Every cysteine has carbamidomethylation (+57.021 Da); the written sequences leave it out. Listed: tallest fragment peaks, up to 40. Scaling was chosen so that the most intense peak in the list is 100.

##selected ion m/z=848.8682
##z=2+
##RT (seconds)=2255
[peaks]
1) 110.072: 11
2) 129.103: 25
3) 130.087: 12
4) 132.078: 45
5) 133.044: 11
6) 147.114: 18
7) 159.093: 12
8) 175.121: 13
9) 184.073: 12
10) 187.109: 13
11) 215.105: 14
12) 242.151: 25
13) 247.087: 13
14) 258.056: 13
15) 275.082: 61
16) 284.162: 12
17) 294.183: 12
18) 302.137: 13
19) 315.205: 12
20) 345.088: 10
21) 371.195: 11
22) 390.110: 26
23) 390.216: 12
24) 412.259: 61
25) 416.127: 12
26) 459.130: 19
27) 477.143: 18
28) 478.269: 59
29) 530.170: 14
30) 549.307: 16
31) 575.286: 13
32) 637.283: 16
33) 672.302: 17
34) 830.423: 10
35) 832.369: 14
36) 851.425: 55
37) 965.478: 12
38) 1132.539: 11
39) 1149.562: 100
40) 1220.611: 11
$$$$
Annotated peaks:
147.114: y1 +K
294.183: y2 +F
478.269: y4 +PS
549.307: y5 +A
965.478: y9
1149.562: y11 +PS
575.286: y11++
275.082: b2 +NC
390.110: b3 +D
477.143: b4 +S
129.103: y1-H2O
130.087: y1-NH3
1132.539: y11-NH3
258.056: b2-NH3
459.130: b4-H2O
530.170: b5-H2O
247.087: a2
133.044: imm. C(cam)
First choice: NCDSAPSSTNNAPSFK 99%
Theoretical neutral mass: 1695.7159 Da; Mass error: +3.5 ppm; Explained intensity: 52%; Backbone bonds with an ion: 9 of 15; Protein: mRNA-binding translational activator (GIS2, Q59YJ9); Residues: 87-102; Stretches of unproven order: N1-C2, P6-S7, S8-N11, P13-S14

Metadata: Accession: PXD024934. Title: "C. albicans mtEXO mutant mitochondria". The sample under study is from Candida albicans. Sample details: material: isolated mitochondria; extract: FASP trypsin digest. Protease used: trypsin. Fragmentation was carried out by HCD, with LTQ Orbitrap Elite as the instrument.